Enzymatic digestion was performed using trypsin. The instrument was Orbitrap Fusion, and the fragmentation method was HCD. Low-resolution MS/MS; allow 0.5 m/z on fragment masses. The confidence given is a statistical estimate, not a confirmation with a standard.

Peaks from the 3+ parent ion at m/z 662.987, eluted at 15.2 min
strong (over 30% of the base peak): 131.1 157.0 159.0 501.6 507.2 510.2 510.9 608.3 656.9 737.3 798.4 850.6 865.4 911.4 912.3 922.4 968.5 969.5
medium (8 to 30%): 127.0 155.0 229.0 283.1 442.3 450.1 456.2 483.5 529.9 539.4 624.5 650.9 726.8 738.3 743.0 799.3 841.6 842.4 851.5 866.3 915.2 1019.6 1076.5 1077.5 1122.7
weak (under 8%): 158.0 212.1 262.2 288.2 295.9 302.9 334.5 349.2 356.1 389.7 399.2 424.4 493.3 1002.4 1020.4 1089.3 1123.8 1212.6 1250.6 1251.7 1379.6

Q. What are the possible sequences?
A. SAEPRQELGPGQETGTSSR (confident, 99%)

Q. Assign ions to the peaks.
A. 262.2 is y2, 349.2 is y3, 450.1 is y4, 507.2 is y5, 608.3 is y6, 737.3 is y7, 865.4 is y8, 922.4 is y9, 1019.6 is y10, 510.2 is y10 2+, 1076.5 is y11, 850.6 is y16 2+, 915.2 is y17 2+, 159.0 is b2, 288.2 is b3, 798.4 is b7, 911.4 is b8, 456.2 is b8 2+, 968.5 is b9, 1122.7 is b11, 1250.6 is b12, 1379.6 is b13, 1002.4 is y10-NH3, 529.9 is y11-H2O 2+, 650.9 is y13-H2O 2+, 841.6 is y16-H2O 2+, 131.1 is a2, 656.9 is precursor-H2O 3+, 738.3 is y7 isotope, 799.3 is b7 isotope, 866.3 is y8 isotope, 969.5 is b9 isotope, 1020.4 is y10 isotope, 1077.5 is y11 isotope, 1123.8 is b11 isotope, 1251.7 is b12 isotope

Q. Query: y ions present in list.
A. y2, y3, y4, y5, y6, y7, y8, y9, y10, y11, y16 and y17.

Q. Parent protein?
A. Microtubule cross-linking factor 1 (Mtcl1, Q3UHU5), residues 1778 to 1796.

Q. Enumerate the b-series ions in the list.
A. b2, b3, b7, b8, b9, b11, b12 and b13.